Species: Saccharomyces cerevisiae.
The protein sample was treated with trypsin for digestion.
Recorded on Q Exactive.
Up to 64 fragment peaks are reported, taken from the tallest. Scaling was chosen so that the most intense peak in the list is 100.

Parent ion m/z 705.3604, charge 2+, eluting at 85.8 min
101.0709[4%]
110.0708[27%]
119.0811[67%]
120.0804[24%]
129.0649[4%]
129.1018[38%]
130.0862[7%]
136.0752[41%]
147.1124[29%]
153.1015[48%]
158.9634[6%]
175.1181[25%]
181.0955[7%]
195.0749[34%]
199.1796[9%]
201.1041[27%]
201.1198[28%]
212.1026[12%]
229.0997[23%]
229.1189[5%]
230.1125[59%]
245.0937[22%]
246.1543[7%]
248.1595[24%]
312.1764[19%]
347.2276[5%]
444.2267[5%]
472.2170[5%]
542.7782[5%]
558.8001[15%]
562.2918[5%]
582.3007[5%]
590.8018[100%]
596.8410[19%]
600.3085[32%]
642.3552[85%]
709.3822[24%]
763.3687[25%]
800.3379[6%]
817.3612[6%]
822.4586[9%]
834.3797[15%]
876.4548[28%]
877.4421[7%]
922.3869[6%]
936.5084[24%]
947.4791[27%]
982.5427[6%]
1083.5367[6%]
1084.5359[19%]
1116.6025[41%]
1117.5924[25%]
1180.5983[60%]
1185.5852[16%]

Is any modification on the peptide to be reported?
Yes. The peptide carries the following: oxidation on M4.

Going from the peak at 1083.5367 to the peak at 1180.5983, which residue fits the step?
Gap 97.0616: proline (P), residue mass 97.0528.

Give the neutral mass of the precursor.
Multiplying (m/z − 1.00728) by 2 gives a neutral mass of 1408.706 Da.

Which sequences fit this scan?
TQPM[+15.9949]NLTNFVTK, 99%

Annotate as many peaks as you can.
147.1124 [y1 +K], 248.1595 [y2 +T], 347.2276 [y3 +V], 709.3822 [y6 +TNF], 822.4586 [y7 +L], 936.5084 [y8 +N], 1083.5367 [y9 +M[+15.9949]], 1180.5983 [y10 +P], 590.8018 [y10++], 230.1125 [b2 +TQ], 129.1018 [y1-H2O], 130.0862 [y1-NH3], 1116.6025 [y10-CH4SO], 558.8001 [y10-CH4SO++], 212.1026 [b2-H2O], 472.2170 [int. PM[+15.9949]NL], 101.0709 [Q immonium], 120.0804 [F immonium]

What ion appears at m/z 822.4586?
The ion at m/z 822.4586 is y7, corresponding to the last 7 residues (LTNFVTK), charge 1+.

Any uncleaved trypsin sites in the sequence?
Zero missed sites.